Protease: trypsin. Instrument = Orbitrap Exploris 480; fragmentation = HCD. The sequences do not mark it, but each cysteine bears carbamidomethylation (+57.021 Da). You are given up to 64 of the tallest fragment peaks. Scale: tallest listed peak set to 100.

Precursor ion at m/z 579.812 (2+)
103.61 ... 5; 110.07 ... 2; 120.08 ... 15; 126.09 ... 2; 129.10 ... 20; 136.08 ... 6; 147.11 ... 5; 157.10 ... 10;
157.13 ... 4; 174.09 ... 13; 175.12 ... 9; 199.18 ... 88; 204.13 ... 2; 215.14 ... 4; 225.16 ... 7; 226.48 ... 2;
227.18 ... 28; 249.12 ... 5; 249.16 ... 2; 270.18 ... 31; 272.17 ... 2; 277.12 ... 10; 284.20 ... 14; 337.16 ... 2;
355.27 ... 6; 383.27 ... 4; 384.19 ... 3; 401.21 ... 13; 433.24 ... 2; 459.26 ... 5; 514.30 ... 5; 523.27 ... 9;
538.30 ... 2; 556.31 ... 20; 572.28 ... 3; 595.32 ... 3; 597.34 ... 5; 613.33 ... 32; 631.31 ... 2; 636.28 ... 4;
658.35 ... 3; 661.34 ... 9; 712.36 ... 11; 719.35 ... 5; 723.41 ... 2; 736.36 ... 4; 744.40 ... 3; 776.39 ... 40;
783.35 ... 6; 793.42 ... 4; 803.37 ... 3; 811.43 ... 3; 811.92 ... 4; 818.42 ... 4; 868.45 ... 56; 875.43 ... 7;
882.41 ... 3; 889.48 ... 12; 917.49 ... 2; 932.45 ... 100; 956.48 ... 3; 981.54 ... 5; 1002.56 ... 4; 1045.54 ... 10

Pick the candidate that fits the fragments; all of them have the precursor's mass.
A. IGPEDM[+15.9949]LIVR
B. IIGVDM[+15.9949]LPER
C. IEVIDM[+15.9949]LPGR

IIGVDM[+15.9949]LPER (B).

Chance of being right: 0.99
Explained peaks: 129.10 is int(GV-CO), 157.10 is int(GV), 175.12 is y1, 199.18 is a2, 227.18 is b2, 270.18 is int(IGV), 284.20 is b3, 355.27 is a4, 383.27 is b4, 384.19 is y3-NH3, 401.21 is y3, 514.30 is y4, 523.27 is y9²⁺, 597.34 is y5-CH4SO, 661.34 is y5, 712.36 is y6-CH4SO, 811.43 is y7-CH4SO, 868.45 is y8-CH4SO, 875.43 is y7, 932.45 is y8, 981.54 is y9-CH4SO, 1045.54 is y9